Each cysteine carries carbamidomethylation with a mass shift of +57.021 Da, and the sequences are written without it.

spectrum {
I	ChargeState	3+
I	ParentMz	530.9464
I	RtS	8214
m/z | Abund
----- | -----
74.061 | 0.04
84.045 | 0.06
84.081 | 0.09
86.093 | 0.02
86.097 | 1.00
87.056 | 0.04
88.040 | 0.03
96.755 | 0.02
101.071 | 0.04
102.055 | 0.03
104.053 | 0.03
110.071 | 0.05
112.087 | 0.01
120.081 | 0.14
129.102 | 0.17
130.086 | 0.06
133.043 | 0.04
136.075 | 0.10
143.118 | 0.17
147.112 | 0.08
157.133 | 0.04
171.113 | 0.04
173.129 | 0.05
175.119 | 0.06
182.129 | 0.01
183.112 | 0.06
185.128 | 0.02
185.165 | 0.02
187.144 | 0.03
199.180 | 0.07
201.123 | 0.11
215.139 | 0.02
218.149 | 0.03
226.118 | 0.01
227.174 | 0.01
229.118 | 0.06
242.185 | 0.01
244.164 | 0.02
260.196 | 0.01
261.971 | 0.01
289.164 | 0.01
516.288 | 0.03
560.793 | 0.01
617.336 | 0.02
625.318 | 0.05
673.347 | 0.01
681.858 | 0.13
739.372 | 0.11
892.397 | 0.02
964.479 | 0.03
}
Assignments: {"175.119": "y1 +R", "289.164": "y2 +N", "516.288": "y4 +NL", "617.336": "y5 +T", "964.479": "y8 +PSY", "560.793": "y9²⁺ +R", "625.318": "y10²⁺ +E", "681.858": "y11²⁺ +I", "739.372": "y12²⁺ +D", "229.118": "b2 +LD", "673.347": "y11-NH3²⁺", "201.123": "a2", "74.061": "imm T", "84.045": "imm E-H2O", "86.097": "imm L/I", "87.056": "imm N", "88.040": "imm D", "102.055": "imm E", "112.087": "imm R-NH3", "136.075": "imm Y"}
Sequences that fit:
1) LDIERPSYTNLNR, 99%
Monoisotopic mass: 1589.8162 Da; Share of listed intensity explained: 58%; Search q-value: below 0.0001; From protein: Tubulin alpha chain (TRIADDRAFT_54906, B3RTB7); Measured neutral mass: 1589.817 Da

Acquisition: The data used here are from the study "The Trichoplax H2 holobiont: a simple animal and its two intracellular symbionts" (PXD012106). Organism of origin: Trichoplax sp. H2. Conditions of this sample: material: whole animals. Proteins were digested with trypsin. The spectra come from Q Exactive, and fragmentation was by HCD.